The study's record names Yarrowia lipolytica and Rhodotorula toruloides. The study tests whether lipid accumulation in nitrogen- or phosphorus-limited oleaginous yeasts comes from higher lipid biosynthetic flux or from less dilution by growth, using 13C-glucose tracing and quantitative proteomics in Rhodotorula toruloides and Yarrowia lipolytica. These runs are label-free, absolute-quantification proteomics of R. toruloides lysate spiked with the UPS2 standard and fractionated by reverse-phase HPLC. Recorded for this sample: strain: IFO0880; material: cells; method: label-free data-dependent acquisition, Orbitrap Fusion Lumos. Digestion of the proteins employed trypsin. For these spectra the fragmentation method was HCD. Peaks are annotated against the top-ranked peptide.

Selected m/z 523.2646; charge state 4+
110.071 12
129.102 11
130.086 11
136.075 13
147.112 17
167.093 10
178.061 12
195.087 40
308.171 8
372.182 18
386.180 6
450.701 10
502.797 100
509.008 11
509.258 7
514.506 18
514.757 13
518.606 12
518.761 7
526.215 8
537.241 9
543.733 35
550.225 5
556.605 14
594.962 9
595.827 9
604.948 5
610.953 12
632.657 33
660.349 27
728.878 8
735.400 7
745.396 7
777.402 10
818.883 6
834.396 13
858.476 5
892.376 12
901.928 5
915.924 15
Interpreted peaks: y1 = 147.112, y7 = 735.400, y9²⁺ = 502.797, y11²⁺ = 595.827, y12²⁺ = 660.349, y13²⁺ = 728.878, y14²⁺ = 777.402, y14³⁺ = 518.606, y16³⁺ = 594.962, y17³⁺ = 632.657, y18⁴⁺ = 509.008, b2 = 195.087, b3 = 308.171, b5 = 537.241, b7²⁺ = 386.180, b8²⁺ = 450.701, b10²⁺ = 543.733, b16²⁺ = 834.396, b16³⁺ = 556.605, b17²⁺ = 915.924, b17³⁺ = 610.953, y1-H2O = 129.102, y1-NH3 = 130.086, a2 = 167.093, precursor-H2O⁴⁺ = 518.761, internal-PHEAD = 550.225, imm. H = 110.071, imm. Y = 136.075, y18⁴⁺ M+1 = 509.258
Best candidate: GHLDNPHEADIRPGASYLK (99%)
PTMs: none
Calculated monoisotopic mass: 2089.0341 Da
Intensity explained: 82%
Cleavages seen: 12 of 18
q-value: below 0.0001
Peptide ends: one end was not made by the enzyme